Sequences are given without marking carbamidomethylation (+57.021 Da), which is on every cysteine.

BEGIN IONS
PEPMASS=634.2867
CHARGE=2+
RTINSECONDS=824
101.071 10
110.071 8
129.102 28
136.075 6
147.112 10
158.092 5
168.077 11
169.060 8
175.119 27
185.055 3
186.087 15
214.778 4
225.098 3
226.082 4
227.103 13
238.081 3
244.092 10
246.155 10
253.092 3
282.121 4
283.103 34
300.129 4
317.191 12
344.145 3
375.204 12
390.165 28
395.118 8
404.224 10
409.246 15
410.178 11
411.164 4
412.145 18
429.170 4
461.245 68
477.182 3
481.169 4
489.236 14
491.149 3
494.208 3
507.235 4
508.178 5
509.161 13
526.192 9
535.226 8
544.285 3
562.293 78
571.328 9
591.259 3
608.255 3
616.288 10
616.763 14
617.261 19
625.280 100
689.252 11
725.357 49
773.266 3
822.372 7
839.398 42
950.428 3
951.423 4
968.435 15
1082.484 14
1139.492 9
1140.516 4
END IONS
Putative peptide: QGNENYTGSAAR, confident, 99%
Mods: none
Formula: C50H78N18O21
Calculated monoisotopic mass: 1266.5589 Da
Error: -0.0 ppm
Species: Nasonia vitripennis
Observed mass: 1266.559 Da
Order not shown by the fragments: none
Marked peaks: 101.071 -> a1, 136.075 -> immonium Y, 158.092 -> a2, 168.077 -> b2-H2O, 169.060 -> b2-NH3, 175.119 -> y1, 186.087 -> b2, 226.082 -> int NE-H2O, 244.092 -> int NE, 246.155 -> y2, 282.121 -> b3-H2O, 283.103 -> b3-NH3, 300.129 -> b3, 317.191 -> y3, 404.224 -> y4, 411.164 -> b4-H2O, 412.145 -> b4-NH3, 429.170 -> b4, 461.245 -> y5, 526.192 -> b5-NH3, 544.285 -> y6-H2O, 562.293 -> y6, 625.280 -> parent-H2O^2, 689.252 -> b6-NH3, 725.357 -> y7, 822.372 -> y8-NH3, 839.398 -> y8, 950.428 -> y9-H2O, 951.423 -> y9-NH3, 968.435 -> y9, 1082.484 -> y10, 1139.492 -> y11

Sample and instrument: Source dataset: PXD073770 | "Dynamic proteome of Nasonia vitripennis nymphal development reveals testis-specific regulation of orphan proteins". The sample was prepared from Nasonia vitripennis. Protein digestion was performed with trypsin. Spectra were acquired on Q Exactive HF.